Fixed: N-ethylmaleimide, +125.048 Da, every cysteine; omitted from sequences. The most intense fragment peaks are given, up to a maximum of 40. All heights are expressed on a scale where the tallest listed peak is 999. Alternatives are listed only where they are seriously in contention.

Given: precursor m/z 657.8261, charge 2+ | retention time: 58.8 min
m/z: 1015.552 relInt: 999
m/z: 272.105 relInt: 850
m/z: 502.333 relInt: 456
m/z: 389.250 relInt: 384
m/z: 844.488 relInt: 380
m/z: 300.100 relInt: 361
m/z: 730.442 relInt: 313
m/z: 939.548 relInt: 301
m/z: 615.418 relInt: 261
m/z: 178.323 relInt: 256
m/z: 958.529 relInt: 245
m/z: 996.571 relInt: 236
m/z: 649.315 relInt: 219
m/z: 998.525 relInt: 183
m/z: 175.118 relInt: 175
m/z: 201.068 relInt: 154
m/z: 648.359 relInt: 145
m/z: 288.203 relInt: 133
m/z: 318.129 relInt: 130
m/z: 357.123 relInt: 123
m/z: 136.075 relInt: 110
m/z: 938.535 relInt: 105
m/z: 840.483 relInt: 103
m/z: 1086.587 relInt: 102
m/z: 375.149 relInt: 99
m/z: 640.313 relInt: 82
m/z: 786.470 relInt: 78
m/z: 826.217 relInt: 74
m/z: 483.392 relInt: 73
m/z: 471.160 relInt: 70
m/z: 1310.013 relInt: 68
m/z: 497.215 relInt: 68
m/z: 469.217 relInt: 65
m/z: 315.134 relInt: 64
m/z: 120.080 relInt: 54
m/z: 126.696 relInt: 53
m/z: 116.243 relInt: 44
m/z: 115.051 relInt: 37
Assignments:
175.12 → y1 +R
288.20 → y2 +L
389.25 → y3 +T
502.33 → y4 +L
615.42 → y5 +I
730.44 → y6 +D
844.49 → y7 +N
958.53 → y8 +N
1015.55 → y9 +G
1086.59 → y10 +A
300.10 → b2 +CA
357.12 → b3 +G
471.16 → b4 +N
998.53 → y9-NH3
201.07 → a1
272.11 → a2
649.32 → p-NH3²⁺
Suggested sequence: CAGNNDILTLR (high)
PTMs: only the fixed ones
Molecular formula: C54H91N17O19S
Calculated monoisotopic mass: 1313.6398 Da
Error: -1.6 ppm
Matched intensity: 71%
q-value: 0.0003
Stretches of unproven order: none

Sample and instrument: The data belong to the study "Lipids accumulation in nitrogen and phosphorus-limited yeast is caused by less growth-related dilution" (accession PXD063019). The study's record names Yarrowia lipolytica and Rhodotorula toruloides. Sample conditions: strain: IFO0880; material: cells; method: label-free data-dependent acquisition, Orbitrap Fusion Lumos. Digest: trypsin. Fragmentation = HCD.